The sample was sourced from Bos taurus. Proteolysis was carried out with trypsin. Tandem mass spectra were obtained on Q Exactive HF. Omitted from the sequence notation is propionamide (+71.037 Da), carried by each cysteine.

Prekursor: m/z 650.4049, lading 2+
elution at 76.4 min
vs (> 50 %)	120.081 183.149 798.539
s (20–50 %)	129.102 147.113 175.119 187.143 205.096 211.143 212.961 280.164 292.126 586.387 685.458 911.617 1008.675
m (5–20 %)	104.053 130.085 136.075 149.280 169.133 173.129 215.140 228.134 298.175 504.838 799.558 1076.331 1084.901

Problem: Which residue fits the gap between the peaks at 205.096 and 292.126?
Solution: Taking the difference yields 87.030, in agreement with serine (S), residue mass 87.032.

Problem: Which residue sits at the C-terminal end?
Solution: Lysine, written K.

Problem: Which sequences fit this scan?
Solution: FGSPIIVLNLVK
Confidence in the match: firm
Not ruled out: nothing close

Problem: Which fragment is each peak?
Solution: 147.113 [y1]; 586.387 [y5]; 685.458 [y6]; 798.539 [y7]; 911.617 [y8]; 1008.675 [y9]; 504.838 [y9++]; 205.096 [b2]; 292.126 [b3]; 129.102 [y1-H2O]; 130.085 [y1-NH3]; 183.149 [int(PI-CO)]; 211.143 [int(PI)]; 228.134 [int(LN)]; 280.164 [int(SPI-H2O)]; 298.175 [int(SPI)]; 120.081 [immonium F]

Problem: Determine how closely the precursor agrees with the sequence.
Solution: Error in ppm: -0.7 (calculated m/z 650.4054).

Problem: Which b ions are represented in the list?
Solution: b2 and b3.

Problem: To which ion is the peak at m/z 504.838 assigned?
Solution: You are looking at y9++ at m/z 504.838, which corresponds to the last 9 residues (PIIVLNLVK), charge 2+.

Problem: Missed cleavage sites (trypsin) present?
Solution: The peptide contains none.